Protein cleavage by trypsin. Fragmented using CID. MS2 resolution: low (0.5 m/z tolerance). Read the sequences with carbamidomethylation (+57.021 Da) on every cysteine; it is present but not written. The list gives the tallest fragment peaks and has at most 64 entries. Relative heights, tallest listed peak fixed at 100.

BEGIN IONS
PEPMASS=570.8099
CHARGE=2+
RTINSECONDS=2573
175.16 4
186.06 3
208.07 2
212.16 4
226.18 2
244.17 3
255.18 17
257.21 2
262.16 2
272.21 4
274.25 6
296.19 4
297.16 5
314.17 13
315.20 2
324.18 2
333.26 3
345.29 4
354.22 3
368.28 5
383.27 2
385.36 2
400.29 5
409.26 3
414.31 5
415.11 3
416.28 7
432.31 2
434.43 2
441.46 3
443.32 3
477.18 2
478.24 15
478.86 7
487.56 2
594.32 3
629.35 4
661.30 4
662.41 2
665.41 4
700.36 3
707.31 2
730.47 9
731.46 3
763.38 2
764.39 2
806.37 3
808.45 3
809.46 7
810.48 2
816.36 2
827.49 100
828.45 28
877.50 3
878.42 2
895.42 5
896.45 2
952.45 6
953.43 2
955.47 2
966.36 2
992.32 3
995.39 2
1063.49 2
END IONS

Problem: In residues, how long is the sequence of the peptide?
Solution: Residue count: 11.

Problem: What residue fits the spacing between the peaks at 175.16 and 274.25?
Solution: Peak-to-peak difference 99.09; matches valine (V), residue mass 99.07.

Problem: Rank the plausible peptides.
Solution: ANQPTVNAAVR (near certain)

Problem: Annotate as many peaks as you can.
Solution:
175.16  y1
186.06  b2
257.21  y2-NH3
274.25  y2
296.19  b3-H2O
297.16  b3-NH3
314.17  b3
345.29  y3
383.27  a4
414.31  y8(2+)
416.28  y4
478.24  y9(2+)
594.32  b6-NH3
629.35  y6
707.31  b7-H2O
730.47  y7
731.46  y7+i
809.46  y8-H2O
827.49  y8
828.45  y8+i
955.47  y9